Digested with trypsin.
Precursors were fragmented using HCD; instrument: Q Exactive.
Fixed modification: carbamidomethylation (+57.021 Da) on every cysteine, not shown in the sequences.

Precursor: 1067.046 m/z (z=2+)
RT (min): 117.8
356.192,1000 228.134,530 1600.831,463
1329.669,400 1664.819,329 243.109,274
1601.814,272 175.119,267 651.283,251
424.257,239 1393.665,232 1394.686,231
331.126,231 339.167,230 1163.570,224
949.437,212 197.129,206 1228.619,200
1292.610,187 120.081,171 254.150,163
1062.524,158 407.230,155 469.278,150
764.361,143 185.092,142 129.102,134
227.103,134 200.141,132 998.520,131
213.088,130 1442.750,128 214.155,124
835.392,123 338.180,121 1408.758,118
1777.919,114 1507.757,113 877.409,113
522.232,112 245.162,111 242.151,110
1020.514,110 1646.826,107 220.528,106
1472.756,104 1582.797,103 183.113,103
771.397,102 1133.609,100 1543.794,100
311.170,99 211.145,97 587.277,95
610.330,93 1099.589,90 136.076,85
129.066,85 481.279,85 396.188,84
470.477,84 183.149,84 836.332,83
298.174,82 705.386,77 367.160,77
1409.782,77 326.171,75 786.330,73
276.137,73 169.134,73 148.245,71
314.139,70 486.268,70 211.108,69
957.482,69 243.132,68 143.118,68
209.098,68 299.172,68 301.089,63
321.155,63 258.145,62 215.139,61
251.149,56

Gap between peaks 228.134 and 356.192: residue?
The interval measures 128.058 and matches glutamine (Q), residue mass 128.059.

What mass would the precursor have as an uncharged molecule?
2132.077 Da, calculated as (m/z − 1.00728) × 2.

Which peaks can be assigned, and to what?
* 356.192 = b3
* 228.134 = b2
* 1329.669 = y12-CH4SO
* 1664.819 = y15
* 175.119 = y1
* 651.283 = y5
* 1393.665 = y12
* 339.167 = b3-NH3
* 1163.570 = y10
* 949.437 = y8
* 1228.619 = y11-CH4SO
* 1292.610 = y11
* 1062.524 = y9
* 469.278 = b4
* 764.361 = y6
* 200.141 = a2
* 998.520 = y9-CH4SO
* 1442.750 = y13-CH4SO
* 835.392 = y7
* 338.180 = b3-H2O
* 1777.919 = y16
* 522.232 = y4
* 1646.826 = y15-H2O
* 771.397 = y7-CH4SO
* 1543.794 = y14-CH4SO
* 587.277 = y5-CH4SO
* 610.330 = b6-NH3
* 211.108 = b2-NH3
* 299.172 = internal QIG

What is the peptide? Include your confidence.
LNQIGTLTETLNAIEM(ox)AER
ID confidence: firm

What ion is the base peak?
m/z 356.192 = b3; the first 3 residues (LNQ), charge 1+.

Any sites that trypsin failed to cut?
No site was missed.

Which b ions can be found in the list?
b2, b3 and b4.